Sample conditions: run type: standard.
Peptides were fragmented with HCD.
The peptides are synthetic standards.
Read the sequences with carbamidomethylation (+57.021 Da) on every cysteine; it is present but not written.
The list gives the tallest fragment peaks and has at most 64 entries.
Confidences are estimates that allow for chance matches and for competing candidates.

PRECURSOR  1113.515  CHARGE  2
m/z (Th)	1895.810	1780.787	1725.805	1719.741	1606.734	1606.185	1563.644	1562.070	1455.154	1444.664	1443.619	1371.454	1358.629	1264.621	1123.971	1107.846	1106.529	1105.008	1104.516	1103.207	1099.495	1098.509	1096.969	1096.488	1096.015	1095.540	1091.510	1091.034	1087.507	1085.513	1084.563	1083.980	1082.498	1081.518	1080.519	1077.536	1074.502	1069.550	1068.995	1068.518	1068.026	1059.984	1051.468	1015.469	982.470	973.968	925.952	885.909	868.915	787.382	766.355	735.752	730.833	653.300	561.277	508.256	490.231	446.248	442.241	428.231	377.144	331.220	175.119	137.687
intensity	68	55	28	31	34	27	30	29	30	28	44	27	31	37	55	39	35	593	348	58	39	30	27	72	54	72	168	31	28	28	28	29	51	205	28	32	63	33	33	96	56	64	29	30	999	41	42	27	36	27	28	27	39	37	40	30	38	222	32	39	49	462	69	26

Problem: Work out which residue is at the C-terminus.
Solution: The residue is arginine (R).

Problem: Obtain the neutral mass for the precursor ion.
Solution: Using (m/z − 1.00728) × 2, the mass is 2225.015 Da.

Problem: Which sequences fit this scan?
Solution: FDNIYISTYFCQIDDRR
Probability: 0.99
Alternative assignments: none

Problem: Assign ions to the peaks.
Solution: {"982.470": "y15++", "1105.008": "p-NH3++", "331.220": "y2", "1104.516": "p-H2O++", "446.248": "y3", "1091.510": "y8-H2O", "175.119": "y1", "1895.810": "b15", "1780.787": "b14", "377.144": "b3", "1443.619": "y11-NH3", "973.968": "y15-NH3++", "561.277": "y4", "1099.495": "b9-H2O", "730.833": "y11++", "428.231": "y3-H2O", "490.231": "b4", "653.300": "b5", "868.915": "y13++", "787.382": "y12++"}